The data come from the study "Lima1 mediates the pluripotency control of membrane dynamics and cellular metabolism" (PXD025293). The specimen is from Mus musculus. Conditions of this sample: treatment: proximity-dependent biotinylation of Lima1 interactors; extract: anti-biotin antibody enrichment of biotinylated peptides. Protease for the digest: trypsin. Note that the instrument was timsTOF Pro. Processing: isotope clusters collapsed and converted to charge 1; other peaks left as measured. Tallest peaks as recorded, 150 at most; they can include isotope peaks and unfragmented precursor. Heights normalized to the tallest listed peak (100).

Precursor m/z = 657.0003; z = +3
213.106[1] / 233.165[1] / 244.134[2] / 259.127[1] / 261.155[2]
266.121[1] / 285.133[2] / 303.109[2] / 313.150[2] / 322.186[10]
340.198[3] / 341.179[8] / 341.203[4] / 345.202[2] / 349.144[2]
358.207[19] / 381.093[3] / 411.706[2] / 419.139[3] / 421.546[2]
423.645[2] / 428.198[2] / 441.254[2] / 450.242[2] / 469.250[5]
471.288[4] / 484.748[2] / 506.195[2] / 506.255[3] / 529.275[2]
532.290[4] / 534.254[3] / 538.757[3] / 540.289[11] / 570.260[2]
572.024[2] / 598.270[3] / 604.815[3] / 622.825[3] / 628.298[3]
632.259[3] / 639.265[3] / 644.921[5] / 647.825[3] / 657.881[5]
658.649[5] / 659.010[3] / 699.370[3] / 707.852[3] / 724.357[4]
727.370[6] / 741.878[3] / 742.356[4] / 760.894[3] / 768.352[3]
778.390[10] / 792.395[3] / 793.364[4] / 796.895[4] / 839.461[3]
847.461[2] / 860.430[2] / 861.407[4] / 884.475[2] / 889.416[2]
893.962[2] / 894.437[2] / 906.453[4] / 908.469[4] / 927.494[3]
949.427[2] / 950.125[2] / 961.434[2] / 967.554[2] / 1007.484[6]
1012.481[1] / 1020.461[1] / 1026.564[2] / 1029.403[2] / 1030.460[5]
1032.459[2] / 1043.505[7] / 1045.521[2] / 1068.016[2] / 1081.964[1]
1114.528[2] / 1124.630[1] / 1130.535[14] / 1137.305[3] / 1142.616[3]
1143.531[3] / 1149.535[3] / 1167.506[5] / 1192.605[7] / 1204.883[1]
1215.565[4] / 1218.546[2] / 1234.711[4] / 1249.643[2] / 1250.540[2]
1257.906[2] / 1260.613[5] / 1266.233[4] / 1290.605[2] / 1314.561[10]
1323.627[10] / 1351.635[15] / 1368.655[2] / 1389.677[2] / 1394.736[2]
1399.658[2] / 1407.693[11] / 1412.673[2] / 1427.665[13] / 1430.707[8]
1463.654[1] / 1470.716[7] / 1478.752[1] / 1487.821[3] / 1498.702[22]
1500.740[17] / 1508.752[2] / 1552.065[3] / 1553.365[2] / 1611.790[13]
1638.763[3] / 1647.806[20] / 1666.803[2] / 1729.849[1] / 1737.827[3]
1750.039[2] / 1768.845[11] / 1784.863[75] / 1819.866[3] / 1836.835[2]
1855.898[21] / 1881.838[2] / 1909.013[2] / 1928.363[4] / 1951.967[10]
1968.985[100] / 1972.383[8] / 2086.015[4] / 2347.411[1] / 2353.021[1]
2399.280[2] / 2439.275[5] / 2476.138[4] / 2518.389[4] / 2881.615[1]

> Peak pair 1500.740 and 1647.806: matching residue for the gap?
Gap of 147.066 observed, consistent with residue mass 147.068 for phenylalanine (F).

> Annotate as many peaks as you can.
y2 (261.155); internal-HF (285.133); b3 (322.186); y3-H2O (340.198); y3-NH3 (341.179); y3 (358.207); b4 (469.250); y4 (471.288); b5 (540.289); y12-NH3++ (742.356); y6 (778.390); b7 (839.461); y7-NH3 (889.416); y7 (906.453); b8-H2O (908.469); y8 (1043.505); y9 (1130.535); b11 (1351.635); y11-NH3 (1412.673); b12 (1498.702); y12 (1500.740); b13 (1611.790); y13 (1647.806); y14 (1784.863); y15 (1855.898); parent (1968.985)

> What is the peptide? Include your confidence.
* LAHFAWISHQC[Carbamidomethyl]FLPNK [very high, 99%]

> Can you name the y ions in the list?
y2, y3, y4, y6, y7, y8, y9, y12, y13, y14 and y15.

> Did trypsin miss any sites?
There are none.